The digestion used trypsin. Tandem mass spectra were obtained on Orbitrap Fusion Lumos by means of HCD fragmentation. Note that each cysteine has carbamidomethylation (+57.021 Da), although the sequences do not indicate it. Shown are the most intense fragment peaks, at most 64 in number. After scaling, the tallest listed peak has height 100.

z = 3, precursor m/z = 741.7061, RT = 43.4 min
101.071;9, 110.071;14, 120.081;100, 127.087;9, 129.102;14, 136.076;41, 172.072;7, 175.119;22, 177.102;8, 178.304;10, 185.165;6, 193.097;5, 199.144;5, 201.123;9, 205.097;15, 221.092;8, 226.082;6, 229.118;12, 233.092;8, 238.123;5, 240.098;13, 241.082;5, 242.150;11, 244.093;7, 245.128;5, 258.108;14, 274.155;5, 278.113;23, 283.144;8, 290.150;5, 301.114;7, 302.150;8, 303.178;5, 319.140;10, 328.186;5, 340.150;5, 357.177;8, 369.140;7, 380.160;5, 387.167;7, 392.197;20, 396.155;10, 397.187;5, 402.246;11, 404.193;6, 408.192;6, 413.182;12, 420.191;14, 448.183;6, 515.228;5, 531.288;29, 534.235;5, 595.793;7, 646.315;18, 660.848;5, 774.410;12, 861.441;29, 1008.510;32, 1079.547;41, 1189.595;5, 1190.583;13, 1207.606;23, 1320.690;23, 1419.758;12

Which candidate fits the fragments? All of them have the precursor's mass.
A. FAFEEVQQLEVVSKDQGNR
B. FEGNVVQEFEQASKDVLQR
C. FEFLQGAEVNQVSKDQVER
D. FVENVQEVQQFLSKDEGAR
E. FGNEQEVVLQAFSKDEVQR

Option E. b and y ions with a match: 1 for A, 6 for B, 5 for C, 2 for D and 16 for E.

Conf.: secure
Ions assigned:
Q immonium 101.07
F immonium 120.08
int(GN) 172.07
y1 175.12
a2 177.10
int(VV) 199.14
int(EV-CO) 201.12
b2 205.10
int(NE-H2O) 226.08
int(EV) 229.12
int(EQ-H2O) 240.10
int(LQ) 242.15
int(NE) 244.09
int(EQ) 258.11
int(GNE) 301.11
y2 303.18
b3 319.14
int(EVV) 328.19
int(QEV) 357.18
y3 402.25
b4 448.18
y4 531.29
y10-NH3++ 595.79
y5 646.32
y11++ 660.85
y6 774.41
y7 861.44
y8 1008.51
y9 1079.55
y10-H2O 1189.60
y10-NH3 1190.58
y10 1207.61
y11 1320.69
y12 1419.76